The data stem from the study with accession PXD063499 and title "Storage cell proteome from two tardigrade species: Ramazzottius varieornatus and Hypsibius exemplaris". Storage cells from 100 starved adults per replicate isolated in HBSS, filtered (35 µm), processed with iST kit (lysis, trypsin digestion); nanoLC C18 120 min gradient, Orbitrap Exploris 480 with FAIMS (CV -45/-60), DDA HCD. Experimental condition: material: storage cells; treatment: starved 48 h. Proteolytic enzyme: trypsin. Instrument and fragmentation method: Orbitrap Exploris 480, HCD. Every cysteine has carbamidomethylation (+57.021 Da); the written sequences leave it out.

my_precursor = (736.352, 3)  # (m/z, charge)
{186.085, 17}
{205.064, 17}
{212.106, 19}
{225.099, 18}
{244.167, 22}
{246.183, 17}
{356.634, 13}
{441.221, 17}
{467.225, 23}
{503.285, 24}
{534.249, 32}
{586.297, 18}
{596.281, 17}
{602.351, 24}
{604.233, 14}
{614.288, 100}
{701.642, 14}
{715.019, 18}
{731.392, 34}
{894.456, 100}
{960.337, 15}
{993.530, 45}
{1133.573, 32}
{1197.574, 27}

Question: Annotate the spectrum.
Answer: 186.085 -> GQ internal, 205.064 -> GM[Oxidation] internal, 225.099 -> b2, 246.183 -> y2, 467.225 -> b4, 503.285 -> y4, 534.249 -> b10^2, 586.297 -> a5, 596.281 -> b5-H2O, 602.351 -> y5, 614.288 -> b5, 715.019 -> p-CH4SO^3, 731.392 -> y6, 894.456 -> y7, 993.530 -> y8, 1197.574 -> y10

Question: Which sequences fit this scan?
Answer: HSLEFPNGQGM[Oxidation]VYEVQEVK
Certainty: very strong